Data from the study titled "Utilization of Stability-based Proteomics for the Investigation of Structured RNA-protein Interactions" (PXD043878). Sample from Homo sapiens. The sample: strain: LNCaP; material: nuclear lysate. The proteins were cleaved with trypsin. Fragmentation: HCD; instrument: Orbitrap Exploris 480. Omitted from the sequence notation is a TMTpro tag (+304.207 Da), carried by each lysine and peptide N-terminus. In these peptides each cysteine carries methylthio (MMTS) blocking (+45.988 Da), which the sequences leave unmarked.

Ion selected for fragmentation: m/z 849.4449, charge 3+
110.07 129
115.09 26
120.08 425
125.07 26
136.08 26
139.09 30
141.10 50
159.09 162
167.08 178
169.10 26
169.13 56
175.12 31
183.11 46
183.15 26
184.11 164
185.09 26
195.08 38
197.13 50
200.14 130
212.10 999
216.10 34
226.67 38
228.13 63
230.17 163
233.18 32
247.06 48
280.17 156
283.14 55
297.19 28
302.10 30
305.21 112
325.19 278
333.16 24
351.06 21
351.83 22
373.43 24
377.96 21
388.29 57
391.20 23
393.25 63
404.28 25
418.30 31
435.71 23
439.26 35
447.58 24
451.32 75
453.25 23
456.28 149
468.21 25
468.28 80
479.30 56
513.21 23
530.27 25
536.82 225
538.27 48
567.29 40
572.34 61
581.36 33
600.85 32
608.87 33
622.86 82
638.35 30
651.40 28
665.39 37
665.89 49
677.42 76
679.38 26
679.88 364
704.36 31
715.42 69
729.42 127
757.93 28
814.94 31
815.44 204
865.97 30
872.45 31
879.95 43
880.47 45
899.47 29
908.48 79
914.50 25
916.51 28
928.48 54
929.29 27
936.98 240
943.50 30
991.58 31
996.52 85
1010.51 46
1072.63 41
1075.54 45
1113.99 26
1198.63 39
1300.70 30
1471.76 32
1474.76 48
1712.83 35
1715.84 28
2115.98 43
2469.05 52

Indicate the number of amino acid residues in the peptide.
The peptide is 19 residues long.

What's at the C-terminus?
Residue: leucine or isoleucine (L/I).

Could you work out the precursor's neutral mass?
With 1.00728 as the proton mass, (m/z − 1.00728) × 3 = 2545.313 Da.

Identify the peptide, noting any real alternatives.
YGKDATNVGDEGGFAPNIL
Est. probability: 0.99

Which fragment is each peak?
120.08 (imm. F) | 679.88 (b7++) | 325.19 (internal-PNI) | 936.98 (b13++) | 536.82 (b4++) | 815.44 (b10++) | 456.28 (y4+) | 729.42 (b8++) | 305.21 (whole tag) | 622.86 (b6++) | 468.28 (b1+) | 908.48 (b12++) | 572.34 (b5++) | 479.30 (b3++) | 283.14 (internal-APN) | 1010.51 (b14++) | 1072.63 (b4+) | 439.26 (y4-NH3+) | 302.10 (internal-GDE) | 899.47 (y9-H2O+) | 757.93 (b9++) | 136.08 (imm. Y) | 333.16 (internal-GGFA)